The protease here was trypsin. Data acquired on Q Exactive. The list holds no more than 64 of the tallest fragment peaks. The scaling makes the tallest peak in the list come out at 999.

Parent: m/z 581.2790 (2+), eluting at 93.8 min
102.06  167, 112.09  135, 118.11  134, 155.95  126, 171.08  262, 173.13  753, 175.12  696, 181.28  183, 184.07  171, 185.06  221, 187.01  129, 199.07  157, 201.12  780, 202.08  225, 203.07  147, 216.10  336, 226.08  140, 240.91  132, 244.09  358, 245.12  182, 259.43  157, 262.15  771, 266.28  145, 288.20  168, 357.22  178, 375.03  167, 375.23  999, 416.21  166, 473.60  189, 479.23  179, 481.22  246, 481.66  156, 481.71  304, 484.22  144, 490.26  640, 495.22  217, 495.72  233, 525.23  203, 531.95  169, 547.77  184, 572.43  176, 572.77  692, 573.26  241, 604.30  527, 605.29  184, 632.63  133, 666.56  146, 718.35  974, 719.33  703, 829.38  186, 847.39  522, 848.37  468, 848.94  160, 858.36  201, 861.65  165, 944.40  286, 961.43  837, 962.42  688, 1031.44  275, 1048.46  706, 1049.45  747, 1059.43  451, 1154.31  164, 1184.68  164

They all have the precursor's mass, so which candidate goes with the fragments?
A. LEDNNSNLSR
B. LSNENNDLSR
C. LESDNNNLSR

Answer: B

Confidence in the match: 0.99
Fragment assignments:
375.23  y3
718.35  y6
961.43  y8
201.12  b2
262.15  y2
173.13  a2
1048.46  y9
175.12  y1
572.77  parent-NH3++
490.26  y4
604.30  y5
847.39  y7
244.09  int NE
216.10  int NE-CO
944.40  y8-NH3
1031.44  y9-NH3
481.22  y8++
202.08  int SN
829.38  y7-H2O
245.12  y2-NH3
357.22  y3-H2O
184.07  int SN-H2O
102.06  immonium E
226.08  int NE-H2O
112.09  immonium R-NH3